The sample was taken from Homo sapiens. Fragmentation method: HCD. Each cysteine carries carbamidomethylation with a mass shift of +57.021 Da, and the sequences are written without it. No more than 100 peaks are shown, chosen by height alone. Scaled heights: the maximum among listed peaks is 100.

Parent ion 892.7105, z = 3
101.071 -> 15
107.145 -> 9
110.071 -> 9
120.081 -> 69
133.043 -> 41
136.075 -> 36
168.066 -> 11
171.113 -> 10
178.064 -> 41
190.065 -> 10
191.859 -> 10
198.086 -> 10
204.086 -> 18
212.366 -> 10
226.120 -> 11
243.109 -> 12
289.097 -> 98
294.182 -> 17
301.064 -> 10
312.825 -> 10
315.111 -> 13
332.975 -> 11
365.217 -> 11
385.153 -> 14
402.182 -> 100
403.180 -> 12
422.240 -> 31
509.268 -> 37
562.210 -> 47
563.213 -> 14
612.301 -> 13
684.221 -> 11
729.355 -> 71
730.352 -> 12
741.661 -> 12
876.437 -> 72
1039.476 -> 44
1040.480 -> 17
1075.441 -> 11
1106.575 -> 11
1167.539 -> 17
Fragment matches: y(2) (294.182) | y(3) (365.217) | y(4) (422.240) | y(5) (509.268) | y(7) (729.355) | y(8) (876.437) | y(9) (1039.476) | y(10) (1167.539) | b(2) (289.097) | b(3) (402.182) | b(4) (562.210) | b(3)-NH3 (385.153) | a(1) (133.043) | internal-NQ (243.109) | internal-CPG (315.111) | imm(Q) (101.071) | imm(F) (120.081) | imm(Y) (136.075) | b(4) iso1 (563.213) | y(9) iso1 (1040.480)
Hits:
1) CQLCPGCGCSTLNQYFGYSGAFK as its M+1 isotope (prob. 0.90)
Elemental formula: C114H167N31O36S4
Theoretical neutral mass: 2674.1073 Da
Backbone bonds with an ion: 11 of 22
Species: Homo sapiens
Order not shown by the fragments: C1-Q2, P5-N13, G17-Y18, F22-K23